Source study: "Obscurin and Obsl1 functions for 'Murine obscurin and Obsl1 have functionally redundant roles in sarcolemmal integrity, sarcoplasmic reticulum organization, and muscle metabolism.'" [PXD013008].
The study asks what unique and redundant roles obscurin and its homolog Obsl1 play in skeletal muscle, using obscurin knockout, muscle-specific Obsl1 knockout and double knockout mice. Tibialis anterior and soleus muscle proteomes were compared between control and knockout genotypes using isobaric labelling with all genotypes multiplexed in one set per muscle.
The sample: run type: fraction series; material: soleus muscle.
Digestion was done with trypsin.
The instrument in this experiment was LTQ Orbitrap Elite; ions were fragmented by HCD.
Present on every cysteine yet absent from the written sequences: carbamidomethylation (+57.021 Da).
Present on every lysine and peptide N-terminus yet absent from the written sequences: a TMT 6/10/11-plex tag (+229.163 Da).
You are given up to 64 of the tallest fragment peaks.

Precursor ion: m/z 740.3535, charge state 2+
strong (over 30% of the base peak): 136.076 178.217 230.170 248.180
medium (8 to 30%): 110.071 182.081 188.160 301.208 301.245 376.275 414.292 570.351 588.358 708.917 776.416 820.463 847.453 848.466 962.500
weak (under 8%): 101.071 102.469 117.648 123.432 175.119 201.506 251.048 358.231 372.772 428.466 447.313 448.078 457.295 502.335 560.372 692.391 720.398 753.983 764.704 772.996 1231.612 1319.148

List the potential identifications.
{"ALSSMGANYSSY": "99%"}

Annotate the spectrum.
230.170 cleaved tag, 136.076 Y immonium, 776.416 b6, 588.358 b4, 182.081 y1, 570.351 b4-H2O, 414.292 b2, 301.208 b1, 847.453 b7

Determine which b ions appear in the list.
b1, b2, b4, b6 and b7.

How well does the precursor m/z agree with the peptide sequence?
That is an error of +0.7 ppm, since the calculated m/z is 740.3530.

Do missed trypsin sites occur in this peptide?
The peptide contains none.

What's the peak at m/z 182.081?
At m/z 182.081: y1, corresponding to the last residue (Y), charge 1+.